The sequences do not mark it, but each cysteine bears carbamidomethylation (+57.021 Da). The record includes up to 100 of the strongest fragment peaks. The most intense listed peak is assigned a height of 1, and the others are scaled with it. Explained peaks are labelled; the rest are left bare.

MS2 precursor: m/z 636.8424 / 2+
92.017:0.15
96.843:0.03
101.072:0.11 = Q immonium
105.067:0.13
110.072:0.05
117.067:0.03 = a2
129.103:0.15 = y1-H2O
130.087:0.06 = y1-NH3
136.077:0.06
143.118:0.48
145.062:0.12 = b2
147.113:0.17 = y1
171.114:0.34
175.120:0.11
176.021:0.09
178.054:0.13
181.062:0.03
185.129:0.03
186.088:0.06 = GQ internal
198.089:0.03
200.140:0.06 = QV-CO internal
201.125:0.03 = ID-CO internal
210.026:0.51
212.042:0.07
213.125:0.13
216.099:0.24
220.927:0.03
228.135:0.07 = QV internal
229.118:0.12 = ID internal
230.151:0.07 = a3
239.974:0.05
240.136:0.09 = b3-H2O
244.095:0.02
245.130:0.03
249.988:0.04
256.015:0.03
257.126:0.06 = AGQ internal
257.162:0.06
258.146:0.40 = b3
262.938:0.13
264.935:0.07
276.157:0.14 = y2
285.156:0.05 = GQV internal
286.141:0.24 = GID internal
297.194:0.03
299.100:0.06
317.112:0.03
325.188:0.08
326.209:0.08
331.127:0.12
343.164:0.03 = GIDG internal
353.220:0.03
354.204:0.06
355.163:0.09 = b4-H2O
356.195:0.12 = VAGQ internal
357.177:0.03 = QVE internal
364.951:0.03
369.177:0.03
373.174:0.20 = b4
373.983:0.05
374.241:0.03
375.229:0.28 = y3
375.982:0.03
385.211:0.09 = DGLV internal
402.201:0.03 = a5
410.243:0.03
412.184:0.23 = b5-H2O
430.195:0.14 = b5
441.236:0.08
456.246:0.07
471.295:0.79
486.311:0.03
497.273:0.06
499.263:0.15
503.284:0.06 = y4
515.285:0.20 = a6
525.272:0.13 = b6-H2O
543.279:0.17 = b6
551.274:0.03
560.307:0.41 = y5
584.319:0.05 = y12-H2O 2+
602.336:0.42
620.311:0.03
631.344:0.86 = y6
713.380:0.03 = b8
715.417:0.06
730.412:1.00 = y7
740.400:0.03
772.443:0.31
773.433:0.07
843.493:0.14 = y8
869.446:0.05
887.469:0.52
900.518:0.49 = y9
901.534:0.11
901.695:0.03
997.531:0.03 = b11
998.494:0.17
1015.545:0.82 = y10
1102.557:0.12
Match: SGIDGLVAGQVEK
Assignment confidence: 0.99
Lower-ranked matches: nothing close
PTMs: none | Chemical formula: C54H93N15O20 | Theoretical neutral mass: 1271.6721 Da | Precursor mass error: -1.5 ppm | Explained intensity: 53% | Cleavages seen: 11 of 12 | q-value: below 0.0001
Likely co-fragmented peptide: GLSQDGIMPGGLK/2 at m/z 636.84, with b2 171.114, y4 374.241, y5 471.295, y6 602.336, y7 715.417, y8 772.443, y9 887.469, y11 1102.557

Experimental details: Proteolytic enzyme: trypsin. Instrument | Q Exactive.